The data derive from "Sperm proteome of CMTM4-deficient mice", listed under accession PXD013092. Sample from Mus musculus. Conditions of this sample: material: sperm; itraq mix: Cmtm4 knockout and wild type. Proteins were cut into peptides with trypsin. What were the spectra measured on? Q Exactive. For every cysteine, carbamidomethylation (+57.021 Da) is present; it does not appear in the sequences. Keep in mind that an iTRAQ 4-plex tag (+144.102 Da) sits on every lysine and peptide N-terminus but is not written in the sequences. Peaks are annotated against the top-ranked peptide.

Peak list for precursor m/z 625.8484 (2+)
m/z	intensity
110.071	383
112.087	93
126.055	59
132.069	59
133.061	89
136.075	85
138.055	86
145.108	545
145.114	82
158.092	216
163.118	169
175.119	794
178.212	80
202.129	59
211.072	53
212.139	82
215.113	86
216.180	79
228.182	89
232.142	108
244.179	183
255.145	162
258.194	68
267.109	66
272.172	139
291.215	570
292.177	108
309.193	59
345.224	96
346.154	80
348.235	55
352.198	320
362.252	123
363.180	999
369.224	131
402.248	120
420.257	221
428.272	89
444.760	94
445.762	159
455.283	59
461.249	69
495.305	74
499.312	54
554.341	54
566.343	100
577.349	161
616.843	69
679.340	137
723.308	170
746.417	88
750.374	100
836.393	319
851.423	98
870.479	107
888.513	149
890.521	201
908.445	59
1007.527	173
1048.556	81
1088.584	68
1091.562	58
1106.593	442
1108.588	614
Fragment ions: y1 291.215; y2 420.257; y5 679.340; y6 750.374; y7 851.423; y8 908.445; b1 244.179; y2-H2O 402.248; b5-H2O 554.341; a1 216.180; parent-H2O++ 616.843; cleaved tag 145.108
Sequence: VVGTAGSDEK, probable
Modifications: only the fixed ones
Error: +5.2 ppm
Matched intensity: 21%
Bonds covered: 7 of 9
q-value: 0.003
Source protein: Prostaglandin reductase 1 (Ptgr1, Q91YR9)
Taxon: Mus musculus
Observed mass: 1249.682 Da
Order not fixed by the main ion series: G6-D8